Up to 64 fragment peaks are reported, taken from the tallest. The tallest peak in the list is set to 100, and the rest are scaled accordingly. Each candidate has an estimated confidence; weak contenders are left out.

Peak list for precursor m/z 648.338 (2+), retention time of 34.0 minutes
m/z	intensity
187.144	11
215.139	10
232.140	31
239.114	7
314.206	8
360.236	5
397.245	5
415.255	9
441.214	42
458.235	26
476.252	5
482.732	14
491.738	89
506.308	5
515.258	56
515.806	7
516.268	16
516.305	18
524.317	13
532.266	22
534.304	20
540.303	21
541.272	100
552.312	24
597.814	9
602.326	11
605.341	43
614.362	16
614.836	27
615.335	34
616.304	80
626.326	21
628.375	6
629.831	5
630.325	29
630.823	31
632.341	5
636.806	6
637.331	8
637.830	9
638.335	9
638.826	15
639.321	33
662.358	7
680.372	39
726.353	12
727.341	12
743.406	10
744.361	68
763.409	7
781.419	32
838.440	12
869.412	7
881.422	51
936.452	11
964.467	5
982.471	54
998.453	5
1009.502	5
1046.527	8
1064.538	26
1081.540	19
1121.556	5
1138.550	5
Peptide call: TLVTHQTGPEGR
Confidence in the match: confident, 99%
Alternative assignments: n/a
PTMs: none
Share of listed intensity explained: 68%
Measured neutral mass: 1294.661 Da
Order taken from the database: P9-E10
Explained peaks:
- y2, 232.140
- y4, 458.235
- y5, 515.258
- y6, 616.304
- y7, 744.361
- y8, 881.422
- y8++, 441.214
- y9, 982.471
- y9++, 491.738
- y10, 1081.540
- y10++, 541.272
- y11++, 597.814
- b2, 215.139
- b3, 314.206
- b4, 415.255
- b5, 552.312
- b6, 680.372
- b7, 781.419
- b8, 838.440
- b10, 1064.538
- b11, 1121.556
- y7-H2O, 726.353
- y7-NH3, 727.341
- y9-H2O++, 482.732
- y10-H2O++, 532.266
- b4-H2O, 397.245
- b5-H2O, 534.304
- b6-H2O, 662.358
- b7-H2O, 763.409
- b10-H2O, 1046.527
- a2, 187.144
- a5, 524.317
- int. TH, 239.114

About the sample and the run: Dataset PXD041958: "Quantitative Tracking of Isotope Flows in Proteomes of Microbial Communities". Conditions of this sample: organism: acid mine drainage microbial community; material: biofilm; time: time point 0; setting: laboratory bioreactor, 40 °C, aerobic. The peptides result from digestion with trypsin. These are CID spectra acquired on LTQ Orbitrap Velos.